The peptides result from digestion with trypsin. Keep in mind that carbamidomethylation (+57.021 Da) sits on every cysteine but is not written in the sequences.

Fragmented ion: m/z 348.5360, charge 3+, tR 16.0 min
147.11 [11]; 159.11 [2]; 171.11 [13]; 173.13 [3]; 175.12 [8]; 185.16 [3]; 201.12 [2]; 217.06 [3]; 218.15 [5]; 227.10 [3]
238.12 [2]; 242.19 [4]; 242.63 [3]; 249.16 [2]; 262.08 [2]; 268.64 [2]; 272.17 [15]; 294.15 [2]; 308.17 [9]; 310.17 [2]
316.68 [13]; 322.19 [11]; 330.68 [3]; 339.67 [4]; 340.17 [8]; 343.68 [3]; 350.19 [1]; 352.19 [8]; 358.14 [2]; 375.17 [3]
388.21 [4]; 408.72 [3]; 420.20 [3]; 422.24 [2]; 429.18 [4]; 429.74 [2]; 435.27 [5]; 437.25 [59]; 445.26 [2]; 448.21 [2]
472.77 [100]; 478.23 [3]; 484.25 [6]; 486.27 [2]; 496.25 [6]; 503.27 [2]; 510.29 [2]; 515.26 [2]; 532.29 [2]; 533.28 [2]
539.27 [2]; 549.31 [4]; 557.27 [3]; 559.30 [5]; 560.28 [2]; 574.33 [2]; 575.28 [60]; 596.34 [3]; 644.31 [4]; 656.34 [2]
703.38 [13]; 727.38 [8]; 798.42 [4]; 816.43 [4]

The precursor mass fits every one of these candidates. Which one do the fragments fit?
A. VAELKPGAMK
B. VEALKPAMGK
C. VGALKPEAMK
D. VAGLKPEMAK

D
Matched b and y ions per candidate: 5 for A, 3 for B, 6 for C and 9 for D.

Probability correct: 99%
Annotated peaks:
ion	m/z
y1	147.11
y2	218.15
y4	478.23
y5	575.28
y6	703.38
y6^2	352.19
y8^2	437.25
y9^2	472.77
b2	171.11
y2-NH3	201.12
y5-H2O	557.27
y6-NH3^2	343.68
int. PE	227.10
int. LK	242.19
int. PEM	358.14
int. PEMA	429.18